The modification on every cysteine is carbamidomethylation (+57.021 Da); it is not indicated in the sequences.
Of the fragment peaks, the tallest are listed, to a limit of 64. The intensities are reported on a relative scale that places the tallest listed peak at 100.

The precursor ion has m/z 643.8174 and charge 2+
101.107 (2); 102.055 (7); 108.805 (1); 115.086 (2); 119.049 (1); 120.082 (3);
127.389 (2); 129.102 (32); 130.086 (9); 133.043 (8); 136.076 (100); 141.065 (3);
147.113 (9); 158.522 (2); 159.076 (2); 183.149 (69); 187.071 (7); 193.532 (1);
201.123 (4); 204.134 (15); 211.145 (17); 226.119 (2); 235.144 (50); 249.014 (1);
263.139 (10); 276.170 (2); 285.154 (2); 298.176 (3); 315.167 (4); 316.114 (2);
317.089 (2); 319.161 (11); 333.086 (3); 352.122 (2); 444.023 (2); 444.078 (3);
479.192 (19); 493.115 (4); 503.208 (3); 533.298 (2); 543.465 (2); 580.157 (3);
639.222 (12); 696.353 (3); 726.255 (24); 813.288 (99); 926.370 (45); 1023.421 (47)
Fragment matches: y1 +K (147.113), y2 +G (204.134), y5 +TVE (533.298), y6 +Y (696.353), b2 +AD (187.071), b3 +E (316.114), y1-H2O (129.102), y1-NH3 (130.086), y3-H2O (315.167), a2 (159.076), Imm-K (101.107), Imm-E (102.055), Imm-F (120.082), Imm-Y (136.076)
Sequence: ADEFKYTVEGK
Estimated confidence: 0.99
Alternative assignments: -
Modified residues: none
Molecular formula: C58H87N13O20
Calculated monoisotopic mass: 1285.6190 Da
Bonds covered: 6 of 10
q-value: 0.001

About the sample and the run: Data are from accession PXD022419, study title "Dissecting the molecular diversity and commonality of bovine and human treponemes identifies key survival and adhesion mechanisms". Conditions of this sample: material: cell pellet. Proteolysis was carried out with trypsin. Acquisition instrument: Q Exactive.